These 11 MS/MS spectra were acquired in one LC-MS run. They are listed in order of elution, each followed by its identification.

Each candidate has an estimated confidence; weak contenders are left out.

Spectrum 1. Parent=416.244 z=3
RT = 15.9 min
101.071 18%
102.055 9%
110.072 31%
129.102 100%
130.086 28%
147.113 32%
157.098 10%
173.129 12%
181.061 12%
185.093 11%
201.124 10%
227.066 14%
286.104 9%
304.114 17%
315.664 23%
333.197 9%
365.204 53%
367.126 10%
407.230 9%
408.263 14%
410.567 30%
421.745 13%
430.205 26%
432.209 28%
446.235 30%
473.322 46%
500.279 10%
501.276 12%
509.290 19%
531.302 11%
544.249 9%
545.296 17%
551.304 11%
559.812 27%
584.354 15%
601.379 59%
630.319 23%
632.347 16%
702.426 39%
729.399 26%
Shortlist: {"KTSDITQARVK": "near certain"}
Cleavages seen: 8 of 10 | Residues the ladder does not order: S3-D4, A8-R9
Interpreted peaks:
101.071  imm. Q
129.102  y1-18
130.086  y1-17
147.113  y1
286.104  int. TSD-18
304.114  int. TSD
408.263  y7^2+
410.567  precursor-17^3+
432.209  b4
473.322  y4
500.279  y9-18^2+
501.276  b9^2+
509.290  y9^2+
545.296  b5
551.304  y10-17^2+
559.812  y10^2+
584.354  y5-17
601.379  y5
702.426  y6

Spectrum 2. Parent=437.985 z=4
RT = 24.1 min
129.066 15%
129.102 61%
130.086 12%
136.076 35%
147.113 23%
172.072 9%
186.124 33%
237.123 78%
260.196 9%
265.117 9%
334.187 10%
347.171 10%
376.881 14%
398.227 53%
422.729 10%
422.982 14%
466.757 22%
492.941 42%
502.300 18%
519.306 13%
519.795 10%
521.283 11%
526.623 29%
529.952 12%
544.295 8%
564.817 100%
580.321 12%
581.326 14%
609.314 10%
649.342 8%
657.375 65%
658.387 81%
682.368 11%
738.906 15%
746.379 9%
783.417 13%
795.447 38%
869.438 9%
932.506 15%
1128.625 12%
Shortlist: {"(+43.01)-GATYGKPVHHGVNQLK": "near certain"}
Cleavages seen: 10 of 15 | Residues the ladder does not order: G1-A2, G5-K6, P7-V8, G11-V12, N13-Q14
Interpreted peaks:
129.102  y1-18
130.086  y1-17
136.076  imm. Y
147.113  y1
172.072  b2
186.124  int. GK
237.123  int. TY-28
260.196  y2
265.117  int. TY
334.187  int. PVH
376.881  y10^3+
398.227  y7^2+
466.757  y8^2+
492.941  y13^3+
502.300  y4
526.623  y14^3+
564.817  y10^2+
657.375  y12^2+
658.387  y6
738.906  y13^2+
795.447  y7
932.506  y8
1128.625  y10

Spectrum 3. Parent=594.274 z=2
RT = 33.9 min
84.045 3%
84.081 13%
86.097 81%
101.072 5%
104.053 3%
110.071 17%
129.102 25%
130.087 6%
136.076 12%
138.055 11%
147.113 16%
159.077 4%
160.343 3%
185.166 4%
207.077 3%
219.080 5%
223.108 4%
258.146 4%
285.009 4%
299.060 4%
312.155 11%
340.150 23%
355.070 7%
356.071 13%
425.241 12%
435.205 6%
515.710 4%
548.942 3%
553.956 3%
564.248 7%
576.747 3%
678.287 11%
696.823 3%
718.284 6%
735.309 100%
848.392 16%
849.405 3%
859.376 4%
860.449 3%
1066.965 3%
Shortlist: {"(-17.03)-QEVIGNEC(+57.02)QK": "near certain"}
Cleavages seen: 6 of 9 | Residues the ladder does not order: Q1-V3, C8-Q9
Interpreted peaks:
84.045  a1
84.081  imm. K-17
86.097  imm. L/I
101.072  imm. Q
129.102  y1-18
130.087  y1-17
147.113  y1
258.146  y2-17
312.155  a3
340.150  b3
435.205  y3
564.248  y4
678.287  y5
718.284  y6-17
735.309  y6
848.392  y7

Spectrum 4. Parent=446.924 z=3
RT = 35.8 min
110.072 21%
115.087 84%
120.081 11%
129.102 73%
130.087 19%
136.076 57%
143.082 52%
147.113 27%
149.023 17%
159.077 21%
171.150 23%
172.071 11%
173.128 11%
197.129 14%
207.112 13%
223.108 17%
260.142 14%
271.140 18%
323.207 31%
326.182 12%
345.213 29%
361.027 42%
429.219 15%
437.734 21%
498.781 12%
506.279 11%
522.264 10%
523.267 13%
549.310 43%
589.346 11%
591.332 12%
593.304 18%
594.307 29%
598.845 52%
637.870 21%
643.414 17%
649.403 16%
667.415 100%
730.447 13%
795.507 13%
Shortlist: {"(+43.01)-VVGNMKPPKPTK": "near certain"}
Cleavages seen: 6 of 11 | Residues the ladder does not order: G3-M5, P7-K9, P10-T11
Interpreted peaks:
115.087  a1
129.102  y1-18
130.087  y1-17
143.082  b1
147.113  y1
172.071  int. GN
260.142  int. MK
271.140  int. VGN
323.207  int. KPP
345.213  y3
549.310  y10^2+
598.845  y11^2+
649.403  y6-18
667.415  y6
795.507  y7

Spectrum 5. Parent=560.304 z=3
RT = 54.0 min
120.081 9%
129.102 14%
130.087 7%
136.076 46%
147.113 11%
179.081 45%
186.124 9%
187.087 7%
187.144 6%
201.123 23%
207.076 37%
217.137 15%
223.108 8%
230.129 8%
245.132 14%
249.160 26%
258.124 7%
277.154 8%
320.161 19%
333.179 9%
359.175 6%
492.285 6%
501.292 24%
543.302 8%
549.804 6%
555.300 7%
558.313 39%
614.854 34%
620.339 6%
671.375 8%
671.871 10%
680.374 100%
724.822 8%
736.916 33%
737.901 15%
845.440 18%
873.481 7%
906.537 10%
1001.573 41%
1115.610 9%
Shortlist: {"(+43.01)-YIMLNPSSRIKGEK": "near certain"}
Cleavages seen: 7 of 13 | Residues the ladder does not order: P6-K11, G12-E13
Interpreted peaks:
129.102  y1-18
130.087  y1-17
136.076  imm. Y
147.113  y1
179.081  a1
186.124  int. KG
207.076  b1
217.137  int. IM-28
245.132  int. IM
320.161  b2
333.179  y3
359.175  int. MLN
492.285  y9-18^2+
501.292  y9^2+
549.804  y10-17^2+
558.313  y10^2+
614.854  y11^2+
671.375  y12-18^2+
671.871  y12-18^2+ M+1
680.374  y12^2+
736.916  y13^2+
1001.573  y9
1115.610  y10

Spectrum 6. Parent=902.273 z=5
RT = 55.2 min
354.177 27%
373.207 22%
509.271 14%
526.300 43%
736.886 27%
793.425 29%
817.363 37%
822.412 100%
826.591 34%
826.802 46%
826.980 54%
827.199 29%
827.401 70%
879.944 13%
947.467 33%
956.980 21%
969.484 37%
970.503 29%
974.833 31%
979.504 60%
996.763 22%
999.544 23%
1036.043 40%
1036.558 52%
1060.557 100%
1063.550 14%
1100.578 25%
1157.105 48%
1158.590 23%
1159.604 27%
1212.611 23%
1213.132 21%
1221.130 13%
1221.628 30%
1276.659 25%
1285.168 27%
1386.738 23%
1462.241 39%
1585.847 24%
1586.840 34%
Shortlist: {"AQVQVPQQSHQQILPQQQQNQLSIAQSHSALLQPSQHPEK": "very likely"}
Cleavages seen: 11 of 39 | Residues the ladder does not order: A1-V5, P6-I13, P15-Q17, N20-Q21, S23-L31, L32-Q33, P34-H37, P38-K40
Interpreted peaks:
354.177  y6-18^2+
373.207  y3
509.271  b5-17
526.300  b5
736.886  b13^2+
793.425  b14^2+
822.412  y7
970.503  y18-18^2+
974.833  y26^3+
979.504  y18^2+
1036.043  y19^2+
1063.550  y9
1157.105  y21^2+
1159.604  y10-17
1212.611  y22-17^2+
1221.130  y22^2+
1221.628  y22^2+ M+1
1276.659  y23-17^2+
1285.168  y23^2+
1585.847  b14
1586.840  b14 M+1

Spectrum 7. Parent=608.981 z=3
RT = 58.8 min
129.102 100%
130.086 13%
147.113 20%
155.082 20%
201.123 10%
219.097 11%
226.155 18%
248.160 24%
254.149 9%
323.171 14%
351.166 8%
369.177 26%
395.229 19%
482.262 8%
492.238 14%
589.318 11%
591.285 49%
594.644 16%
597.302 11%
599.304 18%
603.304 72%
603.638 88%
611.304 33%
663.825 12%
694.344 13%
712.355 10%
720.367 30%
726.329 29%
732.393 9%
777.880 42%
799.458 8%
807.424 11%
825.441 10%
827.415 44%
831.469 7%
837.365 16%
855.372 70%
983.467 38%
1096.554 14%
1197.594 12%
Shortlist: {"(+43.01)-KVDLETLKEDSEFTK": "near certain"}
Cleavages seen: 13 of 14 | Residues the ladder does not order: S11-E12
Interpreted peaks:
129.102  y1-18
130.086  y1-17
147.113  y1
248.160  y2
254.149  b2-17
369.177  b3-17
395.229  y3
482.262  b4-17
492.238  y8^2+
599.304  y10^2+
603.304  precursor-17^3+
603.638  precursor-17^3+ M+1
611.304  y5
663.825  y11^2+
712.355  b6-17
720.367  y12^2+
726.329  y6
777.880  y13^2+
825.441  b7-17
827.415  y14^2+
837.365  y7-18
855.372  y7
983.467  y8
1096.554  y9
1197.594  y10

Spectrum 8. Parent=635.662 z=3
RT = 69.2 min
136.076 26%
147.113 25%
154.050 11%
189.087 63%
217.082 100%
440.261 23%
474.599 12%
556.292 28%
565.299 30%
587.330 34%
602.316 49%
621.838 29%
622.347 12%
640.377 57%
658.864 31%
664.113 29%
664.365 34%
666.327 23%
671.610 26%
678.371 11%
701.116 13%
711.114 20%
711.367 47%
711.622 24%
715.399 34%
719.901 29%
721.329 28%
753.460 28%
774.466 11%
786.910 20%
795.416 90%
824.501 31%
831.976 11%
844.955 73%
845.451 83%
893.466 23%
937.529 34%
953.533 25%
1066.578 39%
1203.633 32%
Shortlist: {"SEVC(+57.02)ILHEYMQRVLK": "near certain"}
Cleavages seen: 9 of 14 | Residues the ladder does not order: S1-E2, M10-L14
Interpreted peaks:
136.076  imm. Y
147.113  y1
189.087  a2
217.082  b2
602.316  y9^2+
658.864  y10^2+
715.399  y11^2+
774.466  y6
786.910  y12-17^2+
795.416  y12^2+
844.955  y13^2+
845.451  y13^2+ M+1
937.529  y7
1066.578  y8
1203.633  y9

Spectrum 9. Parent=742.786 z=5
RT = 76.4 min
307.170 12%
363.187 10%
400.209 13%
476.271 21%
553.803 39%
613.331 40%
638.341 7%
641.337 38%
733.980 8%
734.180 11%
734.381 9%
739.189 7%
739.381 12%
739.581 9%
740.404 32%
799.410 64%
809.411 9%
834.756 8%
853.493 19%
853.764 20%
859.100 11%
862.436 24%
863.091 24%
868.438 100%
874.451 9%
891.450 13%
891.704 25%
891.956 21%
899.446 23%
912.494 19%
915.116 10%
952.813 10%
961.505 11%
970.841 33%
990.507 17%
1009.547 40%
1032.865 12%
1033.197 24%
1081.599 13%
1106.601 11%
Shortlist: {"ARDINAVLIDMERQGDVYRQGTTPPIWHLTDK isolated at M+1": "very likely"}
Cleavages seen: 15 of 31 | Residues the ladder does not order: A1-A6, M11-D16, V17-R19, Q20-T22, T30-K32
Interpreted peaks:
307.170  y5^2+
363.187  y3
400.209  y6^2+
476.271  y4
553.803  y9^2+
613.331  y5
641.337  b6
739.381  b19^3+
740.404  b7
799.410  y6
834.756  b22^3+
853.493  b8
868.438  b23^3+
899.446  b16^2+
912.494  y7
915.116  y23^3+
952.813  y24^3+
970.841  b26^3+
990.507  y25^3+
1009.547  y8
1032.865  b27^3+
1033.197  b27^3+ M+1
1081.599  b10
1106.601  y9

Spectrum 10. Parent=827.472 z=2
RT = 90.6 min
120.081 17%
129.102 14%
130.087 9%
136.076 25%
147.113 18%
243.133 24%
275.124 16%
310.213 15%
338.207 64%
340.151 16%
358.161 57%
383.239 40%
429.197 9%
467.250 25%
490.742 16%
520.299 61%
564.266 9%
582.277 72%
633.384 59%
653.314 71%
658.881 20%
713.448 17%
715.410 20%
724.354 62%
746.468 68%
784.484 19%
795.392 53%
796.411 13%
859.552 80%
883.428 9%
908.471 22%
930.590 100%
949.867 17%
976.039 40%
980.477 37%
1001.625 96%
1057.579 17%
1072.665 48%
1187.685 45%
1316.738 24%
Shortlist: {"(-17.03)-QILEDAAALIIHHVK": "near certain"}
Cleavages seen: 12 of 14 | Residues the ladder does not order: Q1-I2, H13-V14
Interpreted peaks:
129.102  y1-18
130.087  y1-17
147.113  y1
243.133  int. LE
275.124  int. HH
310.213  a3
338.207  b3
340.151  int. LED-18
358.161  int. LED
383.239  y3
429.197  int. LEDA
467.250  b4
520.299  y4
564.266  b5-18
582.277  b5
633.384  y5
653.314  b6
715.410  y13^2+
724.354  b7
746.468  y6
795.392  b8
859.552  y7
908.471  b9
930.590  y8
1001.625  y9
1072.665  y10
1187.685  y11
1316.738  y12

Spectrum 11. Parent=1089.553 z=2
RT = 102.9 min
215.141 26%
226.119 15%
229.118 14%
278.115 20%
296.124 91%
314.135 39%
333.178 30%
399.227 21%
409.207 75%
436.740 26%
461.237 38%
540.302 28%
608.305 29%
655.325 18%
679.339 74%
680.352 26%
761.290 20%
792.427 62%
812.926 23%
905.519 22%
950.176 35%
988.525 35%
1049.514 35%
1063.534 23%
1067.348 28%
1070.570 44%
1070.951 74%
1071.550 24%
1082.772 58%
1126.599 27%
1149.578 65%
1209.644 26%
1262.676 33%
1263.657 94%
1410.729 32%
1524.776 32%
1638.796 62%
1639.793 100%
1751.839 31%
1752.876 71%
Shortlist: {"DPTLLDNFLDEIIAFQADK": "near certain"}
Cleavages seen: 11 of 18 | Residues the ladder does not order: D1-T3, N7-F8, D10-E11, A17-K19
Interpreted peaks:
215.141  int. TL
229.118  int. LD
296.124  b3-18
314.135  b3
333.178  y3
409.207  b4-18
461.237  y4
540.302  b5
608.305  y5
655.325  b6
679.339  y6
792.427  y7
905.519  y8
1149.578  y10
1262.676  y11
1638.796  y14
1639.793  y14 M+1

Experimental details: Species: Homo sapiens. Sample conditions: strain: U2OS; treatment: hydroxyurea; time: 2 h; extract: His10-SUMO-2 conjugate purification (denaturing). Digest: trypsin. Ion dissociation was performed by HCD.